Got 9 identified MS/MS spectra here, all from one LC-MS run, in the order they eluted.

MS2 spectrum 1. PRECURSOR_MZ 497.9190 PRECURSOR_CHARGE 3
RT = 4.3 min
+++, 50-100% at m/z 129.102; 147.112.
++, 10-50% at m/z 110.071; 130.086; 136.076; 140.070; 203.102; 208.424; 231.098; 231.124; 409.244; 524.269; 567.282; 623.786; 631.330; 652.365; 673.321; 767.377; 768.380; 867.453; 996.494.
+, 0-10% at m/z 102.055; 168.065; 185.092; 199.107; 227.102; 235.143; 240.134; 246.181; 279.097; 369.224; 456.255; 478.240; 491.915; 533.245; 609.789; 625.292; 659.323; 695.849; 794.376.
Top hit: TEKHESQKDYVK
Match confidence: confident, 99%
Species: Homo sapiens
Explained peaks: 102.06 Imm-E, 110.07 Imm-H, 129.10 y1-H2O, 130.09 y1-NH3, 136.08 Imm-Y, 147.11 y1, 203.10 a2, 231.10 b2, 246.18 y2, 279.10 internal DY, 409.24 y3, 478.24 b4-H2O, 491.92 p-H2O+++, 524.27 y4, 533.25 b9-H2O++, 567.28 y9++, 623.79 b10++, 625.29 b5, 631.33 y10++, 652.37 y5, 673.32 b11++, 695.85 y11++, 867.45 y7, 996.49 y8

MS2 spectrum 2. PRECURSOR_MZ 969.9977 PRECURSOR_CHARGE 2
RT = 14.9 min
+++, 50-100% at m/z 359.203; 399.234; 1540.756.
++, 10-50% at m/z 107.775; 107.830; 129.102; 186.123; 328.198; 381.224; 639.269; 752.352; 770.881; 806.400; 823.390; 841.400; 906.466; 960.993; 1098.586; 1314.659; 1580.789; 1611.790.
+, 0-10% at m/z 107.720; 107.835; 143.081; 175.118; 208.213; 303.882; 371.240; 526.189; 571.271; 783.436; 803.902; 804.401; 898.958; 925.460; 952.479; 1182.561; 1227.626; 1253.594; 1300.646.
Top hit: AAGKAPESEKPAQSLDPSR
Match confidence: probable, 90%
Species: Homo sapiens
Explained peaks: 143.08 b2, 175.12 y1, 186.12 internal GK, 328.20 b4, 359.20 y3, 371.24 a5, 381.22 b5-H2O, 399.23 b5, 571.27 internal PESEK, 770.88 y14++, 806.40 y15++, 823.39 b9-H2O, 841.40 b9, 898.96 y17++, 952.48 b10-NH3, 960.99 p-H2O++, 1098.59 y10, 1227.63 y11, 1314.66 y12, 1540.76 y14, 1580.79 b16, 1611.79 y15

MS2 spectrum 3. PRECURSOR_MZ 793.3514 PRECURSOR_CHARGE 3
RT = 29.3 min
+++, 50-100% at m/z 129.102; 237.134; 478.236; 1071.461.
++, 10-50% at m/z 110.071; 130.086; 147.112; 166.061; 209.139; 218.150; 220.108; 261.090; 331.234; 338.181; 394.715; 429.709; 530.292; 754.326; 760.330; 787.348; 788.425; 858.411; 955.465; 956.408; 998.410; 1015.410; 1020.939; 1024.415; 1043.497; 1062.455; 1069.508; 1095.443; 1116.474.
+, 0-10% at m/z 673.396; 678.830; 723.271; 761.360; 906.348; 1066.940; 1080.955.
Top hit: [+42.0106]-AM[+15.9949]NYNAKDEVDGGPPC[+57.0215]APGGTAK
Match confidence: probable, 90%
Species: Homo sapiens
Explained peaks: 129.10 y1-H2O, 130.09 y1-NH3, 147.11 y1, 218.15 y2, 261.09 b2, 429.71 y9++, 478.24 y10++, 530.29 y6, 723.27 b6, 761.36 y8, 787.35 p-H2O+++, 858.41 y9, 955.47 y10, 1069.51 y12, 1080.96 b21++, 1095.44 b9, 1116.47 b22++

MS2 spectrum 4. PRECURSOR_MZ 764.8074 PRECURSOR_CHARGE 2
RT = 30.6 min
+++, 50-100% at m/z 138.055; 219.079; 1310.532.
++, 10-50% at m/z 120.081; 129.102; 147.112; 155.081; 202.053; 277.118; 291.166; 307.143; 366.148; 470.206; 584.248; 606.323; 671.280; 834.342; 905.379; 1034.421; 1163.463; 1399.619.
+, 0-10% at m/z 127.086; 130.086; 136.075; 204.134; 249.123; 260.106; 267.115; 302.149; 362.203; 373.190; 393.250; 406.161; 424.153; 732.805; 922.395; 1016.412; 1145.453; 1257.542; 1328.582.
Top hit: AM[+15.9949]FEEAYSNYC[+57.0215]K
Match confidence: confident, 99%
Species: Homo sapiens
Explained peaks: 120.08 Imm-F, 129.10 y1-H2O, 130.09 y1-NH3, 136.08 Imm-Y, 147.11 y1, 155.08 b2-CH4SO, 219.08 b2, 249.12 internal FE-CO, 277.12 internal FE, 302.15 b3-CH4SO, 307.14 y2, 366.15 b3, 406.16 internal FEE, 424.15 internal M[+15.9949]FE, 470.21 y3, 584.25 y4, 671.28 y5, 732.81 p-CH4SO++, 834.34 y6, 905.38 y7, 1016.41 y8-H2O, 1034.42 y8, 1145.45 y9-H2O, 1163.46 y9, 1310.53 y10

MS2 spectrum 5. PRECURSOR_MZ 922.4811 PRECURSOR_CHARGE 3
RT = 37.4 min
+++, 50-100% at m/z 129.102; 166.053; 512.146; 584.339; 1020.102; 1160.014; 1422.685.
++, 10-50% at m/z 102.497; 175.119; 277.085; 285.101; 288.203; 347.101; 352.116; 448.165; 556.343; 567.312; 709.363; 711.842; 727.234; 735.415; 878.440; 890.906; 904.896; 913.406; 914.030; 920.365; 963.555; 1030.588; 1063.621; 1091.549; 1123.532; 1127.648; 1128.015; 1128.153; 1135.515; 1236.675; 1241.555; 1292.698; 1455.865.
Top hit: KIENVPTGPNNKPKLPVVISQC[+57.0215]GEM[+15.9949]
Match confidence: probable, 90%
Species: Homo sapiens
Explained peaks: 166.05 y1, 277.09 y2-H2O, 347.10 internal C[+57.0215]GE, 352.12 y3, 512.15 y4, 556.34 a5, 567.31 b5-NH3, 584.34 b5, 727.23 y6, 914.03 b17++, 963.56 b18++, 1020.10 b19++, 1063.62 b20++, 1091.55 y20++, 1127.65 b21++, 1128.15 b21++ isotope, 1135.52 y10, 1292.70 b12

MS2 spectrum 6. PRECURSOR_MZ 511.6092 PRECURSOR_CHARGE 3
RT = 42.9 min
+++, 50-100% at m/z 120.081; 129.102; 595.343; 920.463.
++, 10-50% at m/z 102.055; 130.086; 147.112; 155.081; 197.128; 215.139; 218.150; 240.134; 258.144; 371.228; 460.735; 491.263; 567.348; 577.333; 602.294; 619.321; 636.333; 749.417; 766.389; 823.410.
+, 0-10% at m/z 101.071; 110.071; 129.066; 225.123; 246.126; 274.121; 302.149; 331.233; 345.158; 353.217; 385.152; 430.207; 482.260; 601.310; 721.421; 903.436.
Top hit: ELEKIPGFQC[+57.0215]LAK
Match confidence: confident, 99%
Species: Homo sapiens
Explained peaks: 101.07 Imm-Q, 102.06 a1, 120.08 Imm-F, 129.10 y1-H2O, 130.09 y1-NH3, 147.11 y1, 155.08 internal PG, 215.14 a2, 218.15 y2, 225.12 b2-H2O, 240.13 internal EK-H2O, 246.13 internal C[+57.0215]L-CO, 258.14 internal EK, 274.12 internal C[+57.0215]L, 302.15 internal PGF, 331.23 y3, 345.16 internal C[+57.0215]LA, 353.22 internal LEK-H2O, 371.23 internal LEK, 430.21 internal PGFQ, 460.74 y8++, 482.26 b4-H2O, 491.26 y4, 595.34 b5-H2O, 602.29 y5-NH3, 619.32 y5, 749.42 b7-H2O, 766.39 y6, 823.41 y7, 903.44 y8-NH3, 920.46 y8

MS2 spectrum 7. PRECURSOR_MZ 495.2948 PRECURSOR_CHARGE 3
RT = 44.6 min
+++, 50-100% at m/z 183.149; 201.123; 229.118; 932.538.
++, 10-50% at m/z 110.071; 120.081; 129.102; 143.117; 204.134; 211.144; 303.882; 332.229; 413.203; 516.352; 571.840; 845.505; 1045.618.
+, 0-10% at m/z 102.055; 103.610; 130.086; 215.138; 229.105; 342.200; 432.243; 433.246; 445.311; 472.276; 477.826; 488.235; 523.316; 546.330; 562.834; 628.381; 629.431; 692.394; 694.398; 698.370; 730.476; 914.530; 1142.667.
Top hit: VELPLSDTLAIKGK
Match confidence: confident, 99%
Species: Homo sapiens
Explained peaks: 102.06 Imm-E, 129.10 y1-H2O, 130.09 y1-NH3, 183.15 internal LP-CO, 201.12 a2, 204.13 y2, 211.14 internal LP, 215.14 internal TL, 229.12 b2, 332.23 y3, 342.20 b3, 413.20 internal PLSD, 445.31 y4, 516.35 y5, 523.32 y10++, 562.83 y11-H2O++, 571.84 y11++, 628.38 y12++, 629.43 y6, 730.48 y7, 845.51 y8, 914.53 y9-H2O, 932.54 y9, 1045.62 y10, 1142.67 y11

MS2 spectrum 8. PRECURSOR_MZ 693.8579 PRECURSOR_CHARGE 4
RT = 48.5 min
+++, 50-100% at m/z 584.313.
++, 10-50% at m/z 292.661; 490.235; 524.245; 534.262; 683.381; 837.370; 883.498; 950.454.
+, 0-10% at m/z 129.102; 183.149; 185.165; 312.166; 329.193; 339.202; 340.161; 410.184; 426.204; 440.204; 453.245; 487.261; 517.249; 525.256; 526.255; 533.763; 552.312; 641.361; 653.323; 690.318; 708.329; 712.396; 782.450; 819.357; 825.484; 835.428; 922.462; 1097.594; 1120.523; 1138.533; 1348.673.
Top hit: HGLSEPSEITSPIQAQDVTVVPSAPGR
Match confidence: confident, 99%
Species: Homo sapiens
Explained peaks: 292.66 y6++, 312.17 y3-NH3, 329.19 y3, 339.20 internal PIQ, 410.18 b8-H2O++, 487.26 y5, 517.25 b10-H2O++, 524.25 b5, 526.26 b10++, 584.31 y6, 653.32 internal PIQAQD, 683.38 y7, 690.32 b7-H2O, 708.33 b7, 782.45 y8, 819.36 b8-H2O, 837.37 b8, 883.50 y9, 922.46 a9, 950.45 b9, 1097.59 y11, 1120.52 b11-H2O, 1138.53 b11, 1348.67 b13

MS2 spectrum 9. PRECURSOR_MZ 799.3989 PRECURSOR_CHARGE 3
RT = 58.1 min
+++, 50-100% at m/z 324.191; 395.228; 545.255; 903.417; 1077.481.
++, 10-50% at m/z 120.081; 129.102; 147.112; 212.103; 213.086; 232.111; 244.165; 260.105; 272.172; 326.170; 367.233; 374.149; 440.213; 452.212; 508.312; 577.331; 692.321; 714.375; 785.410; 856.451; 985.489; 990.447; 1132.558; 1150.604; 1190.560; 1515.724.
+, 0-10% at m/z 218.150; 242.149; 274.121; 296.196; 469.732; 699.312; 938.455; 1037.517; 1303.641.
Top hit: [-17.0265]-QVLALC[+57.0215]VNPDLLSSPNFPDDAK
Match confidence: confident, 99%
Species: Homo sapiens
Explained peaks: 120.08 Imm-F, 129.10 y1-H2O, 147.11 y1, 212.10 internal NP, 213.09 internal PD, 218.15 y2, 232.11 internal C[+57.0215]V-CO, 260.11 internal C[+57.0215]V, 274.12 internal LC[+57.0215], 296.20 a3, 324.19 b3, 326.17 internal PDL, 367.23 a4, 374.15 internal C[+57.0215]VN, 395.23 b4, 440.21 internal NPDL, 452.21 y8++, 508.31 b5, 545.26 y5, 692.32 y6, 903.42 y8, 990.45 y9, 1077.48 y10, 1190.56 y11, 1303.64 y12, 1515.72 y14

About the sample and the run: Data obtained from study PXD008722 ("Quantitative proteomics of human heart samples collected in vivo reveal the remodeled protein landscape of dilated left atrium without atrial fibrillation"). The specimen is from Homo sapiens. Conditions of this sample: material: right atrium biopsy; clinical group: mitral valve regurgitation; fraction: 2. enzyme=trypsin. Precursors were fragmented using HCD; instrument: Q Exactive.